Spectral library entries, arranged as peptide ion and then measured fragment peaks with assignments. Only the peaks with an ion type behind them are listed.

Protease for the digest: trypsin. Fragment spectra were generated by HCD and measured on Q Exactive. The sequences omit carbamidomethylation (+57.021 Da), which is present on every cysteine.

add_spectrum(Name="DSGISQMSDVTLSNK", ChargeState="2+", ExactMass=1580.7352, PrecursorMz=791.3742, peak_list=[
    (143.118, 312, "internal-GI-CO"),
    (171.113, 150, "internal-GI"),
    (216.099, 212, "internal-SQ"),
    (242.077, 999, "b3-H2O"),
    (260.088, 558, "b3"),
    (261.157, 153, "y2"),
    (345.177, 355, "internal-SGIS"),
    (348.188, 417, "y3"),
    (461.275, 305, "y4"),
    (562.318, 231, "y5"),
    (863.444, 585, "y8"),
    (976.492, 200, "y9-H2O"),
    (994.480, 460, "y9"),
    (1105.524, 270, "y10-NH3"),
    (1122.526, 210, "y10"),
    (1209.578, 895, "y11")
])
How sure: near certain, 99%

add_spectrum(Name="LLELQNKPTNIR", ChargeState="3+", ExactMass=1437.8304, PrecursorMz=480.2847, peak_list=[
    (101.072, 83, "immonium Q"),
    (175.119, 119, "y1"),
    (199.181, 599, "a2"),
    (227.177, 169, "b2"),
    (476.772, 85, "y8-H2O^2+"),
    (477.263, 152, "y8-NH3^2+"),
    (503.292, 62, "y4"),
    (542.318, 152, "y9^2+"),
    (597.836, 160, "y10-H2O^2+"),
    (600.347, 999, "y5"),
    (606.838, 201, "y10^2+"),
    (663.382, 113, "y11^2+"),
    (728.442, 172, "y6"),
    (842.479, 209, "y7"),
    (970.542, 103, "y8")
])
How sure: near certain, 99%